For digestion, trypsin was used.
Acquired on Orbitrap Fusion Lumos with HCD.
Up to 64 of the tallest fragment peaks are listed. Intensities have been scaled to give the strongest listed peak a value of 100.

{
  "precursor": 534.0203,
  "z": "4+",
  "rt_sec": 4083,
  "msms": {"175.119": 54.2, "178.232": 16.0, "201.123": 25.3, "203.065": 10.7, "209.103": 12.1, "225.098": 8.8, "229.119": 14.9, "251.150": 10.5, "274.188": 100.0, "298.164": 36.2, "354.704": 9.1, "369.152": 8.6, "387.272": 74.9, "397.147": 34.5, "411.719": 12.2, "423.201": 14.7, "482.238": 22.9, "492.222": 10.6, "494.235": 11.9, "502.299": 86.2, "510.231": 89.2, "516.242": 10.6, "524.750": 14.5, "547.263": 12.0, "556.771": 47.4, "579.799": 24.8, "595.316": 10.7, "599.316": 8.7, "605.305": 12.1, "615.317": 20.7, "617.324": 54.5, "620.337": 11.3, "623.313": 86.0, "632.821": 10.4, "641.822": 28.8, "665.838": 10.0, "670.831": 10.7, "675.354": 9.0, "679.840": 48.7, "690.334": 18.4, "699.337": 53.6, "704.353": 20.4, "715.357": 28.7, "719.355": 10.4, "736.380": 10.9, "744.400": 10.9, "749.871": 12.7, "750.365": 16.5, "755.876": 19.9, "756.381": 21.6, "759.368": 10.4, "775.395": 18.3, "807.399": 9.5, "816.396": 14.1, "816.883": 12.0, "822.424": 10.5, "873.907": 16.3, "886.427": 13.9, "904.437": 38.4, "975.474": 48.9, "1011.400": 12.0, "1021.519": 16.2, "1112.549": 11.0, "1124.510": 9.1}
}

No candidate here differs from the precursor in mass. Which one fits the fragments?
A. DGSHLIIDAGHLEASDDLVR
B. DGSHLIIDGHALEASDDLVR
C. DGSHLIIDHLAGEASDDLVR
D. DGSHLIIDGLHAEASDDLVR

DGSHLIIDGLHAEASDDLVR, option D.

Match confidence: near certain
Assignments: y_1 at 175.12 | int ID-CO at 201.12 | int SD at 203.07 | int HA at 209.10 | int SH at 225.10 | int ID at 229.12 | int HL at 251.15 | y_2 at 274.19 | a_4 at 369.15 | y_3 at 387.27 | b_4 at 397.15 | int DGLH at 423.20 | a_5 at 482.24 | b_5-H2O at 492.22 | y_4 at 502.30 | b_5 at 510.23 | y_10²⁺ at 556.77 | b_11²⁺ at 579.80 | a_6 at 595.32 | y_5-H2O at 599.32 | b_6-H2O at 605.31 | b_12²⁺ at 615.32 | y_5 at 617.32 | b_6 at 623.31 | y_12-H2O²⁺ at 632.82 | y_12²⁺ at 641.82 | b_13-H2O²⁺ at 670.83 | b_13²⁺ at 679.84 | y_13-H2O²⁺ at 690.33 | y_13²⁺ at 699.34 | y_6 at 704.35 | b_14²⁺ at 715.36 | b_15-H2O²⁺ at 749.87 | y_14²⁺ at 755.88 | y_14²⁺ iso1 at 756.38 | y_7 at 775.40 | b_17²⁺ at 873.91 | y_8-H2O at 886.43 | y_8 at 904.44 | y_9 at 975.47